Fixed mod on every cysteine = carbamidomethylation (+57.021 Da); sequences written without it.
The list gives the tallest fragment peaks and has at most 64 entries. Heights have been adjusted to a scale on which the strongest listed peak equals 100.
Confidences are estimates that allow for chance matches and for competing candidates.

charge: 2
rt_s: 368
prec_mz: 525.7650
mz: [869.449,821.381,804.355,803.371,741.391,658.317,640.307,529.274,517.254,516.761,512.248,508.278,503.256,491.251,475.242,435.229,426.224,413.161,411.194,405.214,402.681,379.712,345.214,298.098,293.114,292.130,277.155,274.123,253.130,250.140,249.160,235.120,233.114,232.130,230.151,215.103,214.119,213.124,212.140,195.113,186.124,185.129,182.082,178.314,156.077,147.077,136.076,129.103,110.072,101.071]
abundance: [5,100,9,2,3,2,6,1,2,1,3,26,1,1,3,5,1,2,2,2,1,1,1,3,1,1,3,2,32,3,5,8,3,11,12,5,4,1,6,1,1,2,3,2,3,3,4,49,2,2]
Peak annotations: y1 at 182.082 | y6 at 821.381 | y6^2+ at 411.194 | y7^2+ at 475.242 | b2 at 230.151 | b6 at 741.391 | b7 at 869.449 | b7^2+ at 435.229 | y2-H2O at 292.130 | y2-NH3 at 293.114 | y6-H2O at 803.371 | y6-NH3 at 804.355 | y6-NH3^2+ at 402.681 | b2-H2O at 212.140 | b2-NH3 at 213.124 | b7-H2O^2+ at 426.224 | parent-H2O^2+ at 516.761 | parent-NH3^2+ at 517.254 | int(PREE) at 512.248 | int(PREEQ) at 640.307 | Q immonium at 101.071 | Y immonium at 136.076
Top hit: TKPREEQY, probability 0.98
Molecular formula: C45H71N13O16; Calculated mass: 1049.5142 Da; Mass error: +1.2 ppm; Intensity explained: 49%; Specificity: one end was not made by the enzyme; Residues whose order the peaks leave open: P3-E6

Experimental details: The sample analysed here came from Homo sapiens. Conditions of this sample: method: Orbitrap Fusion Lumos, chymotrypsin digest, EThcD. The peptides result from digestion with chymotrypsin. Ions fragmented via HCD.